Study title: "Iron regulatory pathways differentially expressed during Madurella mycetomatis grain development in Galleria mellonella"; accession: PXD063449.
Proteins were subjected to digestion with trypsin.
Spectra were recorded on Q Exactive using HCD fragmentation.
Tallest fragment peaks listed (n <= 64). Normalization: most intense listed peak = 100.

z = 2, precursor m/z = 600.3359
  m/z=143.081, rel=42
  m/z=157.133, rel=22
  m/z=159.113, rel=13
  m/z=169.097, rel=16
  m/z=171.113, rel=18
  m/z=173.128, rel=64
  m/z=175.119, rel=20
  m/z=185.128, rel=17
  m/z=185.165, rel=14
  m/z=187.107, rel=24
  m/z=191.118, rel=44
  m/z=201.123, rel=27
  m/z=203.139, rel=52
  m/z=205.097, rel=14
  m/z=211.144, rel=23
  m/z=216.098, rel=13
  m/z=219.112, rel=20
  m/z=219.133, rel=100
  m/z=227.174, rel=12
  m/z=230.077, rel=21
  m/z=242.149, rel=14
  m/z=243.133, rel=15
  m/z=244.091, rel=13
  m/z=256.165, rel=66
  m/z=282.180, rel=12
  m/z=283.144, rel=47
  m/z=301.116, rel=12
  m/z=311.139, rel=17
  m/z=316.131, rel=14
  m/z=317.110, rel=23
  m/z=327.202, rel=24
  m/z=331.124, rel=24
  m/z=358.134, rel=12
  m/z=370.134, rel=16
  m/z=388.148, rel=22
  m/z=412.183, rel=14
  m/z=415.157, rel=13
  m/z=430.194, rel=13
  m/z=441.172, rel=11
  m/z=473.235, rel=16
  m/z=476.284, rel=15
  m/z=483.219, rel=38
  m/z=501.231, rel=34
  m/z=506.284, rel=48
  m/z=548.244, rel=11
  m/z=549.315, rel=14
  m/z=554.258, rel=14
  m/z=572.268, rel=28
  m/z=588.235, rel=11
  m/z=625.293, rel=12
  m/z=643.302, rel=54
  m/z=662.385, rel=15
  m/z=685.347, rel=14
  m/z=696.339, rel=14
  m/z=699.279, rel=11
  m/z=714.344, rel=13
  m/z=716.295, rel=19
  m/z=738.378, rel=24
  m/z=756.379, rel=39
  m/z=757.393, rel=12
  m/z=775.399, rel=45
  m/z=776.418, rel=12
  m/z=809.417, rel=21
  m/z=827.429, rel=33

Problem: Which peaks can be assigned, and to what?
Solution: 203.14 (y_2+ +AL); 143.08 (b_2+ +AA); 256.17 (b_3+ +L); 327.20 (b_4+ +A); 643.30 (b_8+); 827.43 (b_10+ +LA); 185.13 (y_2-H2O+); 625.29 (b_8-H2O+); 738.38 (b_9-H2O+); 809.42 (b_10-H2O+); 216.10 (int(ASG)); 230.08 (int(GGD)); 242.15 (int(AVA)); 317.11 (int(SGGD))

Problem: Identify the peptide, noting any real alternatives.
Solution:
- AALASGGDLAVAAL | very high, 99%

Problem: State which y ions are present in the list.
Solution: y2.